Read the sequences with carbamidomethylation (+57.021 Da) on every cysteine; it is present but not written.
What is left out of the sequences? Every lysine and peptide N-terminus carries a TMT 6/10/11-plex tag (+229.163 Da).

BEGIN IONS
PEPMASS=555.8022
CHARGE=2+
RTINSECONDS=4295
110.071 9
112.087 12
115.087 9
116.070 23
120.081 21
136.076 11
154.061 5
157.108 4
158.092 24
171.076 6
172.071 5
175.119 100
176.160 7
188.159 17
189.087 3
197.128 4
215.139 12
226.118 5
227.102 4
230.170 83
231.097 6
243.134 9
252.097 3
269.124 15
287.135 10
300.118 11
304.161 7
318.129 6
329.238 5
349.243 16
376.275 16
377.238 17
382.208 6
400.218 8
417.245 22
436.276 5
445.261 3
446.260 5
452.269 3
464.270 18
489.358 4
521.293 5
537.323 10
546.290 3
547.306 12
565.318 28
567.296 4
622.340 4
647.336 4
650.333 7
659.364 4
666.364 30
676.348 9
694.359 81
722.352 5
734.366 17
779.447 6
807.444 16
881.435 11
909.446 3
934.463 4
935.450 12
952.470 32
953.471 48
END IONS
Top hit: FSTELER, probability 0.99
PTMs: only the fixed ones; Intensity explained: 68%; Bond coverage: 6 of 6; Protein match: Switch-associated protein 70 (SWAP70, Q9UH65); Residues: 387-393; Taxon: Homo sapiens; Neutral mass: 1109.590 Da; Order not shown by the fragments: none
Marked peaks:
- y1, 175.12
- y2, 304.16
- y3, 417.25
- y4, 546.29
- y5, 647.34
- y6, 734.37
- b1, 377.24
- b2, 464.27
- b3, 565.32
- b4, 694.36
- b5, 807.44
- y1-H2O, 157.11
- y1-NH3, 158.09
- y2-NH3, 287.14
- y3-NH3, 400.22
- b2-H2O, 446.26
- b3-H2O, 547.31
- b4-H2O, 676.35
- a1, 349.24
- a2, 436.28
- a3, 537.32
- a4, 666.36
- a5, 779.45
- internal ST-H2O, 171.08
- internal ST, 189.09
- internal EL-CO, 215.14
- internal TE, 231.10
- internal EL, 243.13
- internal STE-H2O, 300.12
- internal STE, 318.13
- immonium R-NH3, 112.09
- immonium F, 120.08
- cleaved tag, 230.17

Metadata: Species sampled: Homo sapiens. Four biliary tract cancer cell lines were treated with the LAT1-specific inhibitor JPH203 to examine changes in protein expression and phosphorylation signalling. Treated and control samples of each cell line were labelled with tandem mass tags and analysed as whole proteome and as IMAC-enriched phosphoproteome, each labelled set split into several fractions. The sample: strain: KKU-213; material: biliary tract cancer cells; extract: whole proteome. Enzyme used for proteolysis: trypsin. MS/MS acquired on Q Exactive.